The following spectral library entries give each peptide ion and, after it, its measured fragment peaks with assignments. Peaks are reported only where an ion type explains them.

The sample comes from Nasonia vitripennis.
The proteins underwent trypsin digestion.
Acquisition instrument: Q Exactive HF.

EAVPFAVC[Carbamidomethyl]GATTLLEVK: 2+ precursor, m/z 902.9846
129.102|396 "y1-H2O"
147.113|206 "y1"
173.091|179 "a2"
183.076|153 "b2-H2O"
201.087|683 "b2"
217.133|601 "int PF-CO"
245.128|507 "int PF"
246.180|203 "y2"
260.106|174 "int VC[Carbamidomethyl]"
316.165|865 "int PFA"
415.234|370 "int AVPF"
488.308|180 "y4"
615.312|197 "b6"
753.409|837 "y14 2+"
803.489|168 "y7"
931.546|486 "y9"
1091.575|999 "y10"
1190.646|594 "y11"
1261.674|491 "y12"
1408.756|136 "y13"
1505.804|489 "y14"
Confidence: 0.90

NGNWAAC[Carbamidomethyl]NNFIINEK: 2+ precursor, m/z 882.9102
129.102|342 "y1-H2O"
147.112|202 "y1"
159.091|379 "immonium W"
172.071|463 "b2"
258.119|205 "a3"
258.145|154 "y2-H2O"
269.086|162 "b3-NH3"
273.134|136 "int NW-CO"
276.155|225 "y2"
286.113|746 "b3"
301.129|111 "int NW"
373.170|234 "y3-NH3"
390.197|934 "y3"
444.197|138 "a4"
455.164|162 "b4-NH3"
472.192|333 "b4"
503.280|932 "y4"
526.202|404 "b5-NH3"
536.188|122 "int C[Carbamidomethyl]NNF"
543.228|164 "b5"
597.238|178 "b6-NH3"
616.365|358 "y5"
877.476|165 "y7"
991.519|287 "y8"
1151.550|617 "y9"
1205.564|108 "y10-NH3"
1222.586|999 "y10"
1293.624|839 "y11"
1479.710|179 "y12"
Confidence: 0.99

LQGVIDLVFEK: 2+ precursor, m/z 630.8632
101.071|233 "immonium Q"
102.055|421 "immonium E"
120.081|999 "immonium F"
129.102|476 "y1-H2O"
130.086|123 "y1-NH3"
147.113|417 "y1"
242.149|472 "b2"
299.170|200 "b3"
423.225|104 "y3"
750.406|104 "y6"
863.481|263 "y7"
1019.573|355 "y9"
Confidence: 0.99